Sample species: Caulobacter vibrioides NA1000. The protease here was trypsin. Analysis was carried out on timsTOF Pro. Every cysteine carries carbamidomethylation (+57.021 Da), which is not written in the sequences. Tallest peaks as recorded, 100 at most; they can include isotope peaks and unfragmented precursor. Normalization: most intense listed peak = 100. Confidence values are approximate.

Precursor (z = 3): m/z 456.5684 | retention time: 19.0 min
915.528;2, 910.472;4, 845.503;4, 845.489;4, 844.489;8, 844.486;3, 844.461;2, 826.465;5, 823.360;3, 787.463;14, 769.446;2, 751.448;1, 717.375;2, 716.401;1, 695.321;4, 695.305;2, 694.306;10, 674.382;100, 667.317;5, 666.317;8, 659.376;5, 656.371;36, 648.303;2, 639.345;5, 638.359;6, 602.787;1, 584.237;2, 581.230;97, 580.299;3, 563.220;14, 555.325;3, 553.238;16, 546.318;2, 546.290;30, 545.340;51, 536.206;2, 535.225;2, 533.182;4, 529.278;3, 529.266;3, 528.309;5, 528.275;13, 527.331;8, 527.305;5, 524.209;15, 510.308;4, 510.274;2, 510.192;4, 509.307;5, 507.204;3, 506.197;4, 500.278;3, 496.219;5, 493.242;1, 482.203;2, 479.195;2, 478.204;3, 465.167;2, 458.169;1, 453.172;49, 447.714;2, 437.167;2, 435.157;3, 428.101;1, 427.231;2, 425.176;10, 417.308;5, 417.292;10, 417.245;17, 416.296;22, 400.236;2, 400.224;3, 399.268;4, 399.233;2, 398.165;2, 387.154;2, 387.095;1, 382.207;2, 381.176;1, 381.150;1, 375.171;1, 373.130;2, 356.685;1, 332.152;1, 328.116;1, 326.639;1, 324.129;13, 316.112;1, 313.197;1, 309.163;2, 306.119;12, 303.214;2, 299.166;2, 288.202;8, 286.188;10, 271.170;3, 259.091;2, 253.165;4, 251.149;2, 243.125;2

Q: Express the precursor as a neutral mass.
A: The value is 1366.683 Da, the product of (m/z − 1.00728) and 3.

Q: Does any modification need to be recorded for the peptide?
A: The answer is no.

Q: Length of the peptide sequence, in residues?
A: Length: 12 residues.

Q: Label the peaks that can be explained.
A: 259.091 [internal-EE], 286.188 [y2-NH3], 303.214 [y2], 306.119 [b3-H2O], 316.112 [internal-ADE], 324.129 [b3], 399.233 [internal-EIR], 399.268 [y3-NH3], 416.296 [y3], 425.176 [a4], 435.157 [b4-H2O], 453.172 [b4], 506.197 [b5-H2O], 524.209 [b5], 527.331 [y4-H2O], 528.275 [internal-EEIR], 529.278 [internal-EEIR iso1], 545.340 [y4], 553.238 [a6], 563.220 [b6-H2O], 580.299 [y10²⁺], 581.230 [b6], 602.787 [b11-NH3²⁺], 656.371 [y5-H2O], 666.317 [a7], 667.317 [a7 iso1], 674.382 [y5], 694.306 [b7], 695.305 [b7 iso1], 787.463 [y6], 823.360 [b8], 844.489 [y7], 845.489 [y7 iso1], 915.528 [y8]

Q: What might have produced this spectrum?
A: HADEAGLEEIRK
How sure: very strong

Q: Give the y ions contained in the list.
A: y2, y3, y4, y5, y6, y7, y8 and y10.

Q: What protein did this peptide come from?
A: GntR-family transcriptional regulator (CCNA_00824, A0A0H3C5M5), residues 119 to 130.

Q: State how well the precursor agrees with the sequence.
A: The error is -0.5 ppm relative to the theoretical m/z of 456.5686.

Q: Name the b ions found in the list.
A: b3, b4, b5, b6, b7 and b8.